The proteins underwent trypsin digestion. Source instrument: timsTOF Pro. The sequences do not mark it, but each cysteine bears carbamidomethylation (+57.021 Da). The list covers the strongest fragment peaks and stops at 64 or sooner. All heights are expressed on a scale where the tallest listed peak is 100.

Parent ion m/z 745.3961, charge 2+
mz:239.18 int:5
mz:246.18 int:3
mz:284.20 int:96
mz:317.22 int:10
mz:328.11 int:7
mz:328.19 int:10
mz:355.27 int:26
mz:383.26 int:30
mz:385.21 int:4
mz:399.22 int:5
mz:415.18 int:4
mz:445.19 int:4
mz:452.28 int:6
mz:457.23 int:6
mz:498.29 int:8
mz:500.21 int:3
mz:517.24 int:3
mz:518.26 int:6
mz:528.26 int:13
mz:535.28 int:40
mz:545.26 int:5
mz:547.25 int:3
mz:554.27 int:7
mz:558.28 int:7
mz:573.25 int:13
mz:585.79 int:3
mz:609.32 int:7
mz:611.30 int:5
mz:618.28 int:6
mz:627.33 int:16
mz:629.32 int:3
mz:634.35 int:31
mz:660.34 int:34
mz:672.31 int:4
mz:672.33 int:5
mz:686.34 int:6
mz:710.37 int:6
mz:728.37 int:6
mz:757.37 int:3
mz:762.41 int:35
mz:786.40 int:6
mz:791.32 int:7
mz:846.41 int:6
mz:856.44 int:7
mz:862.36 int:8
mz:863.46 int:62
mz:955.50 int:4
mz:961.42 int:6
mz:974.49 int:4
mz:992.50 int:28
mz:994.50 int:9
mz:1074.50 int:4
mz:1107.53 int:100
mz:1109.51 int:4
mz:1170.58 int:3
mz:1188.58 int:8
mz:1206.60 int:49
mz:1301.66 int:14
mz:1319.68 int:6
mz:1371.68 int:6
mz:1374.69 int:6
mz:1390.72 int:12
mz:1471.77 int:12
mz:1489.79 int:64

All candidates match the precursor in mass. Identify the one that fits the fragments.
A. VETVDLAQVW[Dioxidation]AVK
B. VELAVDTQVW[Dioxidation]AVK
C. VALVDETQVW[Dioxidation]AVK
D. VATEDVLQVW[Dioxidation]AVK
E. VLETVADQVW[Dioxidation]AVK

C, i.e. VALVDETQVW[Dioxidation]AVK. b and y ions matched: 9 for A, 11 for B, 20 for C, 11 for D and 9 for E.

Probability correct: 90%
Annotation:
y9+: 1107.53
b3+: 284.20
prec+: 1489.79
y7+: 863.46
y10+: 1206.60
y4+: 535.28
y6+: 762.41
y11++: 660.34
y5+: 634.35
b4+: 383.26
y8+: 992.50
a4+: 355.27
b6+: 627.33
y11-H2O+: 1301.66
y12+: 1390.72
int. LVD: 328.19
y3+: 317.22
y10-H2O+: 1188.58
b5+: 498.29
y9++: 554.27
b6-H2O+: 609.32
b8+: 856.44
int. LVDE: 457.23
y11+: 1319.68
y4-NH3+: 518.26
b7+: 728.37
b7-H2O+: 710.37
y9-H2O++: 545.26
int. ALVD: 399.22
y8-H2O+: 974.49
b9+: 955.50
int. VDET: 445.19
int. TQVW[Dioxidation]: 547.25
int. QVW[Dioxidation]A: 517.24
y2+: 246.18